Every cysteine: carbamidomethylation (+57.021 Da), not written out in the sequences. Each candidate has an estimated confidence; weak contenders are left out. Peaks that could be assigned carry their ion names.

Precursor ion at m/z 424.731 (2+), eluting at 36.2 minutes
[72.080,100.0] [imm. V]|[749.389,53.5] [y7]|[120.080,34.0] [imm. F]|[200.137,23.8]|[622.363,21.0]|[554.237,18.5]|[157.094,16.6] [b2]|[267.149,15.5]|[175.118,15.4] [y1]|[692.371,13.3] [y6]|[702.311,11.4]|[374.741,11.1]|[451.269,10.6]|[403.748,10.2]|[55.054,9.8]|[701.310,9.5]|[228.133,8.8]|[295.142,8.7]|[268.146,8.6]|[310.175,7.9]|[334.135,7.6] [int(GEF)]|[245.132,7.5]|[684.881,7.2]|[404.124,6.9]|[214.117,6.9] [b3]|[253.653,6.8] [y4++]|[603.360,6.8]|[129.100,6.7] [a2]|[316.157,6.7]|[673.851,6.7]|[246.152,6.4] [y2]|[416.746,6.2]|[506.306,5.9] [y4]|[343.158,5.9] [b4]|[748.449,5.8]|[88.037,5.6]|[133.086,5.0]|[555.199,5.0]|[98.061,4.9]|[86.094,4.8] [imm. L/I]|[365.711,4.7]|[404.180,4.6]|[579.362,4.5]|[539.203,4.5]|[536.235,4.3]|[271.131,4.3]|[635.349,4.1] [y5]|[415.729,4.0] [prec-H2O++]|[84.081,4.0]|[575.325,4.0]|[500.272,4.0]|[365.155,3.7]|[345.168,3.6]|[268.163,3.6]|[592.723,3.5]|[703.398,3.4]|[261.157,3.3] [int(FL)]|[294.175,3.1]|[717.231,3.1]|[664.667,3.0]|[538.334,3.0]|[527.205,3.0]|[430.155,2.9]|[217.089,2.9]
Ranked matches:
  VGGEFLAR, 90%
PTMs: none; Calculated mass: 847.4552 Da; Matched intensity: 47%; Bond coverage: 6 of 7; Precursor neutral mass: 847.447 Da; Residues the ladder does not order: F5-L6

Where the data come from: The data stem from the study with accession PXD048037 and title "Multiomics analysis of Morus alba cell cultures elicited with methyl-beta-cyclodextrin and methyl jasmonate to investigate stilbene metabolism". Material from Morus alba was analysed. Experimental condition: material: suspension culture cells; extract: total protein, phenol extraction, tryptic digest. Peptides were generated by digestion with trypsin. Instrument: 6550 iFunnel Q-TOF LC/MS, CID.